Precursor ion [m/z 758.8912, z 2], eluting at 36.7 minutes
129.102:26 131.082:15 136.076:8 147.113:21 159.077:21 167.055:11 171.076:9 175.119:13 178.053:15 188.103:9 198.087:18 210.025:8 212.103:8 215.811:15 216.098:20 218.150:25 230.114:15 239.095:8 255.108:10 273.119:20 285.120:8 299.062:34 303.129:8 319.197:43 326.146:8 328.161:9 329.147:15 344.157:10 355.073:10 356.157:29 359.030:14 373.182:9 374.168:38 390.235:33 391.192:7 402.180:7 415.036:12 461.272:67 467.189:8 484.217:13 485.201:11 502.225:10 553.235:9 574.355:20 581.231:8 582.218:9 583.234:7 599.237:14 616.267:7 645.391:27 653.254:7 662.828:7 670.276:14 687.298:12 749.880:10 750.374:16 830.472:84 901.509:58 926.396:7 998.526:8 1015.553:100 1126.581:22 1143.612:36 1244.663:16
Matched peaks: y1 +K at 147.113, y2 +A at 218.150, y3 +T at 319.197, y4 +A at 390.235, y5 +A at 461.272, y6 +I at 574.355, y7 +A at 645.391, y9 +AN at 830.472, y10 +A at 901.509, y11 +N at 1015.553, y12 +Q at 1143.612, y13 +T at 1244.663, b2 +AS at 159.077, b3 +N at 273.119, b4 +T at 374.168, b5 +Q at 502.225, b6 +N at 616.267, b7 +A at 687.298, y1-H2O at 129.102, y11-NH3 at 998.526, y12-NH3 at 1126.581, b3-H2O at 255.108, b4-H2O at 356.157, b5-H2O at 484.217, b5-NH3 at 485.201, b6-NH3 at 599.237, b7-NH3 at 670.276, b10-NH3 at 926.396, a2 at 131.082, precursor-H2O^2 at 749.880, precursor-NH3^2 at 750.374, int. NT-CO at 188.103, int. NT-H2O at 198.087, int. TQ-H2O at 212.103, int. NT at 216.098, int. TQ at 230.114, int. SNT-H2O at 285.120, int. SNT at 303.129, int. NTQ-H2O at 326.146, int. AANA at 328.161, int. NTQ at 344.157
Best hit: ASNTQNAANAIAATAK
Chance of being right: 99%
Not ruled out: none
Chemical formula: C61H105N21O24; Mass error: +2.4 ppm; Matched intensity: 79%; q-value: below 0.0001; Protein match: Sarcosine-dimethylglycine methyltransferase (Esi_0022_0125, D8LII1); Location: 311-326; Species: Ectocarpus siliculosus; Neutral mass: 1515.768 Da; Order not shown by the fragments: A1-S2, A8-N9

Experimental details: Sample origin: Ectocarpus siliculosus. Recorded for this sample: strain: Ec32; material: histones from isolated nuclei; extract: acid-extracted histones, SDS-PAGE gel band, protease digest. Proteolysis: trypsin. The instrument was Q Exactive HF-X, and the fragmentation method was HCD.